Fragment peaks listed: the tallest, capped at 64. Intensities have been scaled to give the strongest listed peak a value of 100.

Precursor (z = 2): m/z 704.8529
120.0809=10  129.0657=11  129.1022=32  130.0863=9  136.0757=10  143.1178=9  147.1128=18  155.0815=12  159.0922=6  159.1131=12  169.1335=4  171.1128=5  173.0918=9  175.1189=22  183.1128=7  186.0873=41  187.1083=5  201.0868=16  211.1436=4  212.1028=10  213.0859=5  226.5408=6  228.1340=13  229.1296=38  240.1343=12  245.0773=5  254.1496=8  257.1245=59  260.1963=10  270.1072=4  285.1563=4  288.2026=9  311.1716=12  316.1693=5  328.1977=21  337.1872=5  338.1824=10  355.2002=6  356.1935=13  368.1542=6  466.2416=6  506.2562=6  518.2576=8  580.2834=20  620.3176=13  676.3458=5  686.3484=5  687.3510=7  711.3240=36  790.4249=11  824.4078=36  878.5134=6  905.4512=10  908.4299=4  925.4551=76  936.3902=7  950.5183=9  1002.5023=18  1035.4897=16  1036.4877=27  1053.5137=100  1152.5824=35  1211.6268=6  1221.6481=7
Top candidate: GAGAVQTLMNQYR 99%
Formula: C59H97N19O19S
Bonds covered: 12 of 12
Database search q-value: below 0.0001
From protein: Thioredoxin reductase (Ferpe_0870, H9UBU1)
Taxon: Fervidobacterium pennivorans
Peptide ends: one end was not made by the enzyme
Stretches of unproven order: none
Fragment annotation:
mz,ion
129.0657,b2
136.0757,imm(Y)
143.1178,internal AV-CO
171.1128,internal AV
175.1189,y1
186.0873,b3
228.1340,internal VQ
229.1296,a4
257.1245,b4
328.1977,a5
338.1824,y2
356.1935,b5
466.2416,y3
518.2576,y8-H2O++
580.2834,y4
676.3458,y12++
711.3240,y5
824.4078,y6
908.4299,y7-NH3
925.4551,y7
1036.4877,y8-NH3
1053.5137,y8
1152.5824,y9

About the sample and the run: The sample material stems from Fervidobacterium pennivorans DSM 9078. Recorded for this sample: strain: DSM 9078; genome: CP003260. Enzyme used for proteolysis: trypsin. Measured on Orbitrap Exploris 480.